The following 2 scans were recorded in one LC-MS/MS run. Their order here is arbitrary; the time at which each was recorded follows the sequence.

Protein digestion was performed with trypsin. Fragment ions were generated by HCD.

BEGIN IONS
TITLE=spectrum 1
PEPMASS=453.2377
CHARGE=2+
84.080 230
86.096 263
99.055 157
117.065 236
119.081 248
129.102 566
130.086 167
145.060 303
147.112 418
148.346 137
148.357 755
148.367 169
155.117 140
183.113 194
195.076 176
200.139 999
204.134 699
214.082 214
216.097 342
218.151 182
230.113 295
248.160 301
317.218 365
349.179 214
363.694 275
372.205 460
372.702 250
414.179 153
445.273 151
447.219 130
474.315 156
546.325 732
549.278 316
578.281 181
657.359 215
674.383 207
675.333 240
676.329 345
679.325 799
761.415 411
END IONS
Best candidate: GSSQTQLGK
Assignment confidence: 99%
Not ruled out: nothing close
Fragment annotation: {"84.080": "imm(K-NH3)", "86.096": "imm(L/I)", "117.065": "a2", "129.102": "y1-H2O", "130.086": "y1-NH3", "145.060": "b2", "147.112": "y1", "204.134": "y2", "214.082": "b3-H2O", "317.218": "y3", "372.205": "y7-H2O²⁺", "372.702": "y7-NH3²⁺", "445.273": "y4", "546.325": "y5", "657.359": "y6-NH3", "674.383": "y6", "761.415": "y7"}
Eluted at 37.7 min

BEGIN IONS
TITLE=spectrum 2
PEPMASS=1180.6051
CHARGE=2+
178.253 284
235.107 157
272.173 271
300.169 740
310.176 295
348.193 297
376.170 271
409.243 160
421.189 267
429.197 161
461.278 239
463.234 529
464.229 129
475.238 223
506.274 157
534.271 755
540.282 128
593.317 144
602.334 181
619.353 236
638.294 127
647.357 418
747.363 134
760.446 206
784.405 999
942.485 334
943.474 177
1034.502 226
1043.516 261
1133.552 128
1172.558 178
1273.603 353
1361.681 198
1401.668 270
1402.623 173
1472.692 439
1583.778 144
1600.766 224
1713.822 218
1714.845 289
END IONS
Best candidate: LWYAILQAQTETGTPFMVYK
Assignment confidence: 99%
Not ruled out: nothing close
Fragment annotation: {"235.107": "int. YA", "272.173": "a2", "300.169": "b2", "310.176": "y2", "348.193": "int. YAI", "376.170": "int. PFM", "409.243": "y3", "421.189": "int. WYA", "461.278": "int. YAIL", "463.234": "b3", "475.238": "int. PFMV", "506.274": "a4", "534.271": "b4", "540.282": "y4", "647.357": "b5", "760.446": "b6", "784.405": "y6", "942.485": "y8", "1043.516": "y9", "1172.558": "y10", "1273.603": "y11", "1401.668": "y12", "1472.692": "y13", "1600.766": "y14", "1713.822": "y15"}
Eluted at 107.9 min